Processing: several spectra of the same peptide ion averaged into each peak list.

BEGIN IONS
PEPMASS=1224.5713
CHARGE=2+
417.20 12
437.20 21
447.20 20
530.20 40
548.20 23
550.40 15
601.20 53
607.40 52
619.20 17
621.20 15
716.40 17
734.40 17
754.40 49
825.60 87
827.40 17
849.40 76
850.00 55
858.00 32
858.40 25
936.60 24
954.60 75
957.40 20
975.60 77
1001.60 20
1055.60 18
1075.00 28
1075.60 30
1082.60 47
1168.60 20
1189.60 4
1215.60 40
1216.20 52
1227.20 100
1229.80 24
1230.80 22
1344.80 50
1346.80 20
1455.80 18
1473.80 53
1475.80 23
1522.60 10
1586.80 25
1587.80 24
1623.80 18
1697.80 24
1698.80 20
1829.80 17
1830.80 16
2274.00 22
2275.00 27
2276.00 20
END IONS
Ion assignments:
437.20: y3
550.40: y4
607.40: y5
754.40: y6
825.60: y7
954.60: y8
1082.60: y9
1229.80: y10
1344.80: y11
1473.80: y12
1586.80: y13
858.00: y14++
1829.80: y15
1001.60: y17++
1075.00: y18++
447.20: b4
548.20: b5
619.20: b6
734.40: b7
975.60: b9
1623.80: b14
2274.00: b20
936.60: y8-H2O
1455.80: y12-H2O
1697.80: y14-NH3
530.20: b5-H2O
601.20: b6-H2O
716.40: b7-H2O
957.40: b9-H2O
1215.60: prec-H2O++
1230.80: y10 iso1
1587.80: y13 iso1
1698.80: y14-NH3 iso1
1830.80: y15 iso1
2275.00: b20 iso1
Call: [Acetyl]-AGEFTADQIEDFKEAFGLFDR (confident)
Chemical formula: C111H158N26O37; Theoretical neutral mass: 2447.1281 Da; Bond coverage: 17 of 20; Stretches of unproven order: A1-E3, F19-D20

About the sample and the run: Derived from Danio rerio. Spectra were acquired by CID fragmentation. MS2 resolution: low (0.5 m/z tolerance).